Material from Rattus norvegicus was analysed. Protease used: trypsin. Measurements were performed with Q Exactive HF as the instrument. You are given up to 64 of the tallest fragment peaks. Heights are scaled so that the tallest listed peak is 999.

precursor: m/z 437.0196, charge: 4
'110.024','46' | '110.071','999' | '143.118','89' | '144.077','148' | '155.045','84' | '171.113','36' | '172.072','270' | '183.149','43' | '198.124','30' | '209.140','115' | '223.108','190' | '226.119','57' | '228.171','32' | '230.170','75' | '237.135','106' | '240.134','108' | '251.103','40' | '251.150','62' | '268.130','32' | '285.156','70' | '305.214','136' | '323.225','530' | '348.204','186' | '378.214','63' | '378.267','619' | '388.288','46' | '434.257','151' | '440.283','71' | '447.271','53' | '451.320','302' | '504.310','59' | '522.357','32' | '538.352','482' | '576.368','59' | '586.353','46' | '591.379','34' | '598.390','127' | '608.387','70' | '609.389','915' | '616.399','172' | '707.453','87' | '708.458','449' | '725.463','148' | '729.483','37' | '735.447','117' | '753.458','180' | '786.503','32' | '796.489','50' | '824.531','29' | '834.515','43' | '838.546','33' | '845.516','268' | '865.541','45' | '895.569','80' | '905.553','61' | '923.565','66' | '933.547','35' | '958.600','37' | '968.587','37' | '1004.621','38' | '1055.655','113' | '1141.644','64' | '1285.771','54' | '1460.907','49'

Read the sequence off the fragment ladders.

Precursor m/z 437.0196, charge 4+, neutral mass 1744.049 Da.

The y ions, taken from the C-terminus, build up from water plus a proton (19.018):
y1 451.320: +432.302 = K(+304.21)
y2 538.352: +87.032 = S
y3 609.389: +71.037 = A
y4 708.458: +99.069 = V
y5 845.516: +137.058 = H
y6 958.600: +113.084 = L/I
y7 1055.655: +97.055 = P
Mass difference, last y ion to MH+: 689.40 = a gap (residues unknown)

Result: <689.40>PLHVASK(tmtpro), incomplete where a mass is shown. Leu and Ile weigh the same, so both are written L.

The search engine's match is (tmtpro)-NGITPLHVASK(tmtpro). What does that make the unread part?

689.40: (tmtpro)-NGIT, 689.403 by calculation
Total: 1744.049 Da calculated, 1744.049 Da from the precursor.

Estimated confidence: almost certain, 99%
Fragment matches: 110.071: immonium H, 143.118: int. GI-CO, 171.113: int. GI, 209.140: int. HV-CO, 237.135: int. HV, 251.150: int. LH, 305.214: intact tag, 348.204: int. PLH, 447.271: int. PLHV, 451.320: y(1)+, 538.352: y(2)+, 591.379: y(3)-H2O+, 609.389: y(3)+, 708.458: y(4)+, 845.516: y(5)+, 958.600: y(6)+, 1055.655: y(7)+